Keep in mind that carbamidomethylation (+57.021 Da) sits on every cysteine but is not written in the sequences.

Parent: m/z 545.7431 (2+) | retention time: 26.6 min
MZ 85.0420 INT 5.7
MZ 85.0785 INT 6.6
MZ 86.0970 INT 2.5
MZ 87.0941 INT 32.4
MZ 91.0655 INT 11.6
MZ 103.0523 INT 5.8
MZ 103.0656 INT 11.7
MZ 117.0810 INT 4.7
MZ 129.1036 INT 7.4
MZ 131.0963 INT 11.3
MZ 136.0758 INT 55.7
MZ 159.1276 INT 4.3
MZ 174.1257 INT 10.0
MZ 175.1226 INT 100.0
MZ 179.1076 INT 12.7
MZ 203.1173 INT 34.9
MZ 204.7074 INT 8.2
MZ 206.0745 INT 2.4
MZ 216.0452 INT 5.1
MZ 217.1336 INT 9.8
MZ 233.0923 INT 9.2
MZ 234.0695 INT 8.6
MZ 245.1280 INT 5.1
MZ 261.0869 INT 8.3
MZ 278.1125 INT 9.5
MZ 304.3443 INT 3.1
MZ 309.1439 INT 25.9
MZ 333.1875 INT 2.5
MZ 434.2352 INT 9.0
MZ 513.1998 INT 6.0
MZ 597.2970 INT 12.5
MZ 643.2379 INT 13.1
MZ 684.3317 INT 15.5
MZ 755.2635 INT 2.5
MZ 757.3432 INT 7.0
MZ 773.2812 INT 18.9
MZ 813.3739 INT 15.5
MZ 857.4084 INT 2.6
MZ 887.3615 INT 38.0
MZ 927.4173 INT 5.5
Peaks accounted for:
y3 +SGR[Methyl]: 333.1875
y4 +T: 434.2352
y5 +Y: 597.2970
y6 +S: 684.3317
y7 +E: 813.3739
y8 +N: 927.4173
b2 +YN: 278.1125
b2-NH3: 261.0869
immonium Y: 136.0758
Ranking:
- YNESYTSGR[Methyl] | 85%
Modified residues: methylation on R9
Formula: C46H67N13O18
Calculated mass: 1089.4727 Da
Backbone bonds with an ion: 6 of 8
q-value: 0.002
Protein: Cytosol aminopeptidase (1281173, Q7PYI2)
Position in protein: 68-76
Neutral mass: 1089.472 Da
Order not shown by the fragments: S7-R9

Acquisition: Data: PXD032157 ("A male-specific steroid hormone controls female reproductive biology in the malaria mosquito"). Sample origin: Anopheles gambiae str. PEST. The sample: material: female atrium (lower reproductive tract); treatment: mated to unlabelled male; time: 24 hours post-mating; extract: pellet (insoluble fraction). Proteins were proteolysed with trypsin. Acquisition details: instrument Q Exactive HF, fragmentation HCD.